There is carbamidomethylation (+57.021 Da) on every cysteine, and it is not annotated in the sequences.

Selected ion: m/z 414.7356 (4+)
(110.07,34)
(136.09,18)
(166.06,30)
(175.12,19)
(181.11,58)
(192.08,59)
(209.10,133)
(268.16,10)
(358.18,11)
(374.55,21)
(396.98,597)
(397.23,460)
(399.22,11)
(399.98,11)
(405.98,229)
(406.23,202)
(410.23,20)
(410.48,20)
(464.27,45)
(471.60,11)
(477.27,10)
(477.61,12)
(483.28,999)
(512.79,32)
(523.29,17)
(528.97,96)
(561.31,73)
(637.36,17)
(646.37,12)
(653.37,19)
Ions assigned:
m/z 175.12: y(1)
m/z 512.79: y(8)^2
m/z 561.31: y(9)^2
m/z 374.55: y(9)^3
m/z 483.28: y(12)^3
m/z 528.97: y(13)^3
m/z 396.98: y(13)^4
m/z 209.10: b(2)
m/z 268.16: b(5)^2
m/z 653.37: y(5)-NH3
m/z 181.11: a(2)
m/z 410.23: precursor-H2O^4
m/z 410.48: precursor-NH3^4
m/z 464.27: int. HGLR
m/z 110.07: immonium H
m/z 397.23: y(13)^4 isotope
Matches:
- AHGLRPPWAPRLER | highly likely, 90%
PTMs: none
Formula: C75H118N26O17
Bond coverage: 5 of 13
Residues the ladder does not order: G3-R5, P7-E13

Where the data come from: The sample: run type: standard. Precursors were fragmented using HCD. The peptides are synthetic standards.